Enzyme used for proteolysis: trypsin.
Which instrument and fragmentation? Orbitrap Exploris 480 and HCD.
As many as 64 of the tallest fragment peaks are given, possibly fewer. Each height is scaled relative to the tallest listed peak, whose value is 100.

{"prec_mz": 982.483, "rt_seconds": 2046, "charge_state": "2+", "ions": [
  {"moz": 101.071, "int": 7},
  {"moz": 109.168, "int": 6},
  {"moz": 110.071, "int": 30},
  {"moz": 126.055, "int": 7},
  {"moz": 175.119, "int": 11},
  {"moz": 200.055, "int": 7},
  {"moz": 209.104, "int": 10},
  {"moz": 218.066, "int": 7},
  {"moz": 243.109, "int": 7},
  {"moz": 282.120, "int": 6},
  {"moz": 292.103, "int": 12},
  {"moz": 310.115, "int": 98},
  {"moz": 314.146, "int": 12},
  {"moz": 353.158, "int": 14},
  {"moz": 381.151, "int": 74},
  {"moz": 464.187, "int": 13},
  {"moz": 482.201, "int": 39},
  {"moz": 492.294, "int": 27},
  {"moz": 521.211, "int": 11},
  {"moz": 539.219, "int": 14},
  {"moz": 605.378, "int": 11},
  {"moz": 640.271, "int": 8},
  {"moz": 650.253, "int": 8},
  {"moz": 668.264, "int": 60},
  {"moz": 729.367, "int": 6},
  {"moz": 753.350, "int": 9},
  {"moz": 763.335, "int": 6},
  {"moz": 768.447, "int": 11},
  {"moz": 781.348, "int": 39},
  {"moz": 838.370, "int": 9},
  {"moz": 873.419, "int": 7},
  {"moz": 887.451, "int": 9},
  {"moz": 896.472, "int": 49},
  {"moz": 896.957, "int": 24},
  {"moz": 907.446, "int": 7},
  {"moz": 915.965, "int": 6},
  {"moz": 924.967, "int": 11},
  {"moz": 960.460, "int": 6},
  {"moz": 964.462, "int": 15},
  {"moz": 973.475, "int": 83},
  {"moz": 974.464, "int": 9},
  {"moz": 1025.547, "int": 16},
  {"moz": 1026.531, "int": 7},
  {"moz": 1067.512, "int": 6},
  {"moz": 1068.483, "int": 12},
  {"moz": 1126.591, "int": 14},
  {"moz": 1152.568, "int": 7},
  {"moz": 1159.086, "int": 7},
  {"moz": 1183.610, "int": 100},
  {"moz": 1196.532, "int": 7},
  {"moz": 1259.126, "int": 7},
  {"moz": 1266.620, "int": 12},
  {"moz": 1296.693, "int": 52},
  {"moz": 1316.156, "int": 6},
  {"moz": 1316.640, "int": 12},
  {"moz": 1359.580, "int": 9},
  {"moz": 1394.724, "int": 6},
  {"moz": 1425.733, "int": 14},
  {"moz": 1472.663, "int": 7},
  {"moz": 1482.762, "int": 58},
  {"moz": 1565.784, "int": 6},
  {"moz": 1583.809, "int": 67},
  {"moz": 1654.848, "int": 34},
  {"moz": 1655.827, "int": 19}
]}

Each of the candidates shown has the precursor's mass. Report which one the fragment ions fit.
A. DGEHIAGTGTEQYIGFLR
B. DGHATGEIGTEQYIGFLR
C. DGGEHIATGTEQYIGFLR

B, namely DGHATGEIGTEQYIGFLR.

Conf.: 0.99
Peak assignments: imm(Q) 101.071, imm(H) 110.071, y1 175.119, internal HA 209.104, a3 282.120, b3-18 292.103, b3 310.115, a4 353.158, b4 381.151, b5-18 464.187, b5 482.201, y4 492.294, b6-18 521.211, b6 539.219, y5 605.378, a7 640.271, b7-18 650.253, b7 668.264, a8 753.350, b8-18 763.335, y6 768.447, b8 781.348, b9 838.370, y16-18(2+) 887.451, y17-18(2+) 915.965, y17(2+) 924.967, parent-18(2+) 973.475, y8 1025.547, y9 1126.591, y10 1183.610, y11 1296.693, b13 1359.580, y12 1425.733, b14 1472.663, y13 1482.762, y14-18 1565.784, y14 1583.809, y15 1654.848